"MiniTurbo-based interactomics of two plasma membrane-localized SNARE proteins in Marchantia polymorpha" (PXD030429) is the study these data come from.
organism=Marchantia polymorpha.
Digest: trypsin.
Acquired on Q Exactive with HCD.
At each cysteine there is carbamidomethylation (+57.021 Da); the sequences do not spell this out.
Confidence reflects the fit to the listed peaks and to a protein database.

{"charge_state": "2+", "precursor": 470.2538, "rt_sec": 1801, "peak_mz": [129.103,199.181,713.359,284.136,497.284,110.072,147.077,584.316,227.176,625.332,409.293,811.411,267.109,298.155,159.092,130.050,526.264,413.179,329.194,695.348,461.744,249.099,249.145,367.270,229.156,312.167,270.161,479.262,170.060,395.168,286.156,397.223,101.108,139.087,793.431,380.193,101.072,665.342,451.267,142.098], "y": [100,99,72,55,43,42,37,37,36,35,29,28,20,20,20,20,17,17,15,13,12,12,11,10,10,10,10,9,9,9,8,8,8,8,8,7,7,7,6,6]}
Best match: KWVIEHQ, very likely, 90%
Formula: C44H66N12O11
Calculated monoisotopic mass: 938.4974 Da
Backbone bonds with an ion: 6 of 6
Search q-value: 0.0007
Protein: C-CAP/cofactor C-like domain-containing protein (AXG93_613s1030, A0A176VNS2)
Neutral mass: 938.493 Da
Peptide ends: one end was not made by the enzyme
Explained peaks: 147.08 (y1), 284.14 (y2), 413.18 (y3), 526.26 (y4), 625.33 (y5), 811.41 (y6), 793.43 (b6), 397.22 (b6++), 130.05 (y1-NH3), 267.11 (y2-NH3), 395.17 (y3-H2O), 298.16 (b2-NH3), 101.11 (a1), 461.74 (precursor-NH3++), 380.19 (IEH internal), 479.26 (VIEH internal), 101.07 (immonium Q), 110.07 (immonium H), 159.09 (immonium W)